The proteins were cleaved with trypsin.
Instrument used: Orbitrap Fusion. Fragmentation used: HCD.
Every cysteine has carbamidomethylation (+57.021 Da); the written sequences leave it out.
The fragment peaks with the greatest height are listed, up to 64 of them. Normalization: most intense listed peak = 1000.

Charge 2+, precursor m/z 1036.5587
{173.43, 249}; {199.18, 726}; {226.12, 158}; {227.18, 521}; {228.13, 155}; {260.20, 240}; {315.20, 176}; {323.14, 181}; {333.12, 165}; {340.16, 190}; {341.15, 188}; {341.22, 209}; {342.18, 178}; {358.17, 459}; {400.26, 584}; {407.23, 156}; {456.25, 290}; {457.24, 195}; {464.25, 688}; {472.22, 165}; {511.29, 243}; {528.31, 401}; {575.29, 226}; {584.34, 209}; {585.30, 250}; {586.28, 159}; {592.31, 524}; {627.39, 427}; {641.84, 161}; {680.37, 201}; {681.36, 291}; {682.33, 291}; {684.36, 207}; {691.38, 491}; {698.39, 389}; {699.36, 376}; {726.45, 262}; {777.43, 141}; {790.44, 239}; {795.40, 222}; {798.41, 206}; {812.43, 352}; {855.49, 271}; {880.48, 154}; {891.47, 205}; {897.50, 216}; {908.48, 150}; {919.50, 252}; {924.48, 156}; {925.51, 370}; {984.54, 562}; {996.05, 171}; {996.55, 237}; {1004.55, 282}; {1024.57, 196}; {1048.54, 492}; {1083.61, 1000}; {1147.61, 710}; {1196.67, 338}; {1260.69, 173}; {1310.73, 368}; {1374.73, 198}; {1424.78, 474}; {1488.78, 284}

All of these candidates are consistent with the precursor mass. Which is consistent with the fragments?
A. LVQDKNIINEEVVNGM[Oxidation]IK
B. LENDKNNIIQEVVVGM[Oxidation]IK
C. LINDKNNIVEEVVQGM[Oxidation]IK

C, which is LINDKNNIVEEVVQGM[Oxidation]IK. A count of matched b and y ions gives 9 for A, 3 for B and 20 for C.

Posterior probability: 99%
Peak annotations: 199.18 a2 | 227.18 b2 | 228.13 internal IN | 260.20 y2 | 333.12 internal QGM[Oxidation] | 341.22 b3 | 342.18 internal NNI | 400.26 y4-CH4SO | 407.23 y3 | 456.25 b4 | 464.25 y4 | 528.31 y5-CH4SO | 575.29 y5-NH3 | 584.34 b5 | 592.31 y5 | 627.39 y6-CH4SO | 641.84 b11²⁺ | 680.37 b6-H2O | 681.36 b6-NH3 | 691.38 y6 | 698.39 b6 | 726.45 y7-CH4SO | 790.44 y7 | 795.40 b7-NH3 | 812.43 b7 | 855.49 y8-CH4SO | 908.48 b8-NH3 | 919.50 y8 | 925.51 b8 | 984.54 y9-CH4SO | 1048.54 y9 | 1083.61 y10-CH4SO | 1147.61 y10 | 1260.69 y11 | 1310.73 y12-CH4SO | 1374.73 y12 | 1424.78 y13-CH4SO | 1488.78 y13